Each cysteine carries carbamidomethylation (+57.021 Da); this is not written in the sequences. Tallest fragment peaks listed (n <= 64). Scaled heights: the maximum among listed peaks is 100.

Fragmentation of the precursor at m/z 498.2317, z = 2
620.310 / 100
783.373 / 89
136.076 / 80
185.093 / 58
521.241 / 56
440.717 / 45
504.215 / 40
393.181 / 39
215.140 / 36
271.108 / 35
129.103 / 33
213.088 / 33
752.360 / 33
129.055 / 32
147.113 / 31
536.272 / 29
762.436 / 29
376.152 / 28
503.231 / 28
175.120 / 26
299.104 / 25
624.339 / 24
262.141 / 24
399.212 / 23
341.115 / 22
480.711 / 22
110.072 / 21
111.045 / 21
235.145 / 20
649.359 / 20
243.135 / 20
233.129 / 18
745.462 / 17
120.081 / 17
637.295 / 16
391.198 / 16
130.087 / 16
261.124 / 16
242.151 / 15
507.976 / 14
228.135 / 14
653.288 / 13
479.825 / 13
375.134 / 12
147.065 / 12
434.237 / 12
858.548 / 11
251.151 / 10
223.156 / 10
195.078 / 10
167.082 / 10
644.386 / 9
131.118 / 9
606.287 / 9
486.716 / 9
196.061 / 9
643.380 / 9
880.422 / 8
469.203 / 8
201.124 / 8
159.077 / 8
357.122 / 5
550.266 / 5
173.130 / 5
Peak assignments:
m/z 147.11: y1
m/z 262.14: y2
m/z 393.18: y3
m/z 521.24: y4
m/z 261.12: y4++
m/z 620.31: y5
m/z 783.37: y6
m/z 880.42: y7
m/z 440.72: y7++
m/z 213.09: b2
m/z 376.15: b3
m/z 129.10: y1-H2O
m/z 130.09: y1-NH3
m/z 503.23: y4-H2O
m/z 504.22: y4-NH3
m/z 195.08: b2-H2O
m/z 185.09: a2
m/z 228.14: VQ internal
m/z 375.13: QMD internal
m/z 391.20: YVQ internal
m/z 136.08: immonium Y
What it could be: {"DPYVQMDK": "secure"}
Molecular formula: C43H66N10O15S | Calculated monoisotopic mass: 994.4430 Da | Precursor error: +5.9 ppm | Share of listed intensity explained: 52% | Bonds covered: 7 of 7 | Order not shown by the fragments: none

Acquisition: Sampled organism(s): Homo sapiens. Enzyme: trypsin. Spectra were acquired by HCD fragmentation.